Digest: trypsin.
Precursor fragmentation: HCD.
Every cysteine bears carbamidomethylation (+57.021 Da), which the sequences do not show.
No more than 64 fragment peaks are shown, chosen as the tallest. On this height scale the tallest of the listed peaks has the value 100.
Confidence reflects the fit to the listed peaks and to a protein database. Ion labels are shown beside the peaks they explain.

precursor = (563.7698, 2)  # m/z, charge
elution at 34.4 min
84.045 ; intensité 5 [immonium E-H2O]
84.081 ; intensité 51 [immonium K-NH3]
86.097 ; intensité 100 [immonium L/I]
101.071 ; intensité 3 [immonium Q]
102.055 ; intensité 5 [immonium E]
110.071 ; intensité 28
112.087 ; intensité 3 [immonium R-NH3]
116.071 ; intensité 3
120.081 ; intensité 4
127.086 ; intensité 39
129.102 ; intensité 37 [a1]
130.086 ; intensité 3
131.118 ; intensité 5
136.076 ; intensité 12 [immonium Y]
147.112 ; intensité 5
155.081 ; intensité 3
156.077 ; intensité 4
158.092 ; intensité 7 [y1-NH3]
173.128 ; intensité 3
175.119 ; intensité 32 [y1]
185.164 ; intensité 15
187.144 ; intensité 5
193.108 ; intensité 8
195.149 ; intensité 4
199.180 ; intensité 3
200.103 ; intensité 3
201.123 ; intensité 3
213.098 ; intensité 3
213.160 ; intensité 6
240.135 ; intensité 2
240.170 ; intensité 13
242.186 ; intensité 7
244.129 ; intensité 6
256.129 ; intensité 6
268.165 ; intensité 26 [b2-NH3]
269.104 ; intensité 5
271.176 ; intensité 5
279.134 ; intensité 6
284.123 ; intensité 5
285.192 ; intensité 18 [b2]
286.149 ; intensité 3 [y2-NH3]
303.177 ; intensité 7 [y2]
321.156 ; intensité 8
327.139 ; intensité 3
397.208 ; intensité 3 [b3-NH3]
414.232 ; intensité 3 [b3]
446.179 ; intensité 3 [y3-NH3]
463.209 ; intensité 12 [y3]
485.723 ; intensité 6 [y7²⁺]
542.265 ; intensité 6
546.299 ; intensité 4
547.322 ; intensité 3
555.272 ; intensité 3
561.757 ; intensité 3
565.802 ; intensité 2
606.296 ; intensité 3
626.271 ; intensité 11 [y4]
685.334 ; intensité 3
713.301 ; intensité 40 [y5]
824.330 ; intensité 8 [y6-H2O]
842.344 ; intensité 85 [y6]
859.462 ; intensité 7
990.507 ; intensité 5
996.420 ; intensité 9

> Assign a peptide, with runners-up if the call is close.
(carb)-LKESYCQR
Conf.: 99%
Also possible: none close

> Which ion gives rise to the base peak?
The ion immonium L/I accounts for m/z 86.097: the immonium ion of leucine or isoleucine.

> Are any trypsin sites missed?
Total missed: 1 (after K2).